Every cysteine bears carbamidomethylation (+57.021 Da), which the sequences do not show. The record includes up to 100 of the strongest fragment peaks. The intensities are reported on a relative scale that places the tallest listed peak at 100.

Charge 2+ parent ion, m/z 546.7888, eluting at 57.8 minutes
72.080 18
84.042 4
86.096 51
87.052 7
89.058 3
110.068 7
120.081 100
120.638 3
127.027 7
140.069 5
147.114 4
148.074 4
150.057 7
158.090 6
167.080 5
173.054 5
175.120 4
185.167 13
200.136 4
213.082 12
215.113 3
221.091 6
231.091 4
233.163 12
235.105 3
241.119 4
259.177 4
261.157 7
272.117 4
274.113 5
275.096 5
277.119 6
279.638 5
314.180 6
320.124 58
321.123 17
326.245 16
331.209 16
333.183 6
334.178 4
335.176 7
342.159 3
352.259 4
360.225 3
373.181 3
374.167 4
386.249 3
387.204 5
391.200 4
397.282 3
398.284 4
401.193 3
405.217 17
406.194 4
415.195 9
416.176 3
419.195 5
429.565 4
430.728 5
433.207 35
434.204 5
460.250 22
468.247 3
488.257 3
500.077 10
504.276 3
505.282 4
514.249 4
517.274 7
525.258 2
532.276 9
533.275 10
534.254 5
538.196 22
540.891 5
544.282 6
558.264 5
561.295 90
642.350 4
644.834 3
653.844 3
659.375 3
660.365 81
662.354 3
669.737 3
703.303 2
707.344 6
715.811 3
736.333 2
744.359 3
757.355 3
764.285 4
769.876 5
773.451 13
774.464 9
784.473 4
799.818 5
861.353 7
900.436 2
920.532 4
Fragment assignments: 120.081: F immonium | 561.295: y5 | 660.365: y6 | 320.124: b3 | 86.096: L/I immonium | 433.207: b4 | 460.250: y4 | 72.080: V immonium | 331.209: y3 | 773.451: y7 | 233.163: internal FL-CO | 532.276: b5 | 415.195: b4-H2O | 261.157: internal FL | 158.090: y1-NH3 | 314.180: y3-NH3 | 173.054: b2 | 642.350: y6-H2O | 175.120: y1 | 744.359: b7-H2O | 360.225: internal FLV | 215.113: y2-NH3 | 900.436: b9-H2O
Suggested sequence: GDFLVTEVGR
How sure: 99%
Modifications: none; Elemental formula: C48H77N13O16; Theoretical neutral mass: 1091.5611 Da; Precursor mass error: +1.8 ppm; Share of listed intensity explained: 57%; Bonds covered: 7 of 9; Order not fixed by the main ion series: G1-D2, V8-G9

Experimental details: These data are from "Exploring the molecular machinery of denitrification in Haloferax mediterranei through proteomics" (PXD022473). Sampled organism(s): Haloferax mediterranei ATCC 33500. The sample: strain: R-4 (ATCC 33500); material: membrane fraction (detergent micelles); genotype: wild type; treatment: anaerobic with 50 mM nitrate (denitrifying); time: 6 days anaerobic incubation; medium: 20% salt water with 0.5% yeast extract; extract: Triton X-100 solubilised membrane proteins; method: reversed-phase peptide LC, positive ESI QTOF, Auto MS/MS. The digest was prepared with trypsin. Fragment ions were generated by CID.